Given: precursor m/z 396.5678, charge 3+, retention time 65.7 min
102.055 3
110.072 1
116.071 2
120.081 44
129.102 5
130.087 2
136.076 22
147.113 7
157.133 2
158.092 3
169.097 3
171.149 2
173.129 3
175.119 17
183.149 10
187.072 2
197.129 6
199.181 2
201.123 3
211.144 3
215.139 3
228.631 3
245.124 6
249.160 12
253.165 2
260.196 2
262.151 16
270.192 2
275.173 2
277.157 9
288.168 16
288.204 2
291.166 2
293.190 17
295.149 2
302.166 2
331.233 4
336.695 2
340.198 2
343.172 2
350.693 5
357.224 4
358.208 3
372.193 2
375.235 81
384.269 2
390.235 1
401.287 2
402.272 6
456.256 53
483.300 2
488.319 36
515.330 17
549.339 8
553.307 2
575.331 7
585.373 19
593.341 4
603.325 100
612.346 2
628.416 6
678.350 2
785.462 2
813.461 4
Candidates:
* IRADFPILSR (prob. 99%)
PTMs: none | Elemental formula: C54H90N16O14 | Monoisotopic mass: 1186.6822 Da | Error: -0.6 ppm | Matched intensity: 73% | Bonds covered: 7 of 9
Explained peaks: 120.081 is Imm-F, 158.092 is y1-NH3, 173.129 is internal LS-CO, 175.119 is y1, 183.149 is internal PI-CO, 187.072 is internal AD, 201.123 is internal LS, 211.144 is internal PI, 228.631 is b4 2+, 245.124 is y2-NH3, 253.165 is b2-NH3, 262.151 is y2, 270.192 is b2, 293.190 is y5 2+, 302.166 is b5 2+, 343.172 is internal RAD, 350.693 is b6 2+, 357.224 is y3-H2O, 358.208 is y3-NH3, 375.235 is y3, 456.256 is b4, 488.319 is y4, 575.331 is a5, 585.373 is y5, 603.325 is b5, 785.462 is a7, 813.461 is b7

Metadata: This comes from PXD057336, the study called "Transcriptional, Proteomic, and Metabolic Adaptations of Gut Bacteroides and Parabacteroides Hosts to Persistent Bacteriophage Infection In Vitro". The digest was prepared with trypsin. Data were collected with HCD fragmentation on Orbitrap Exploris 480.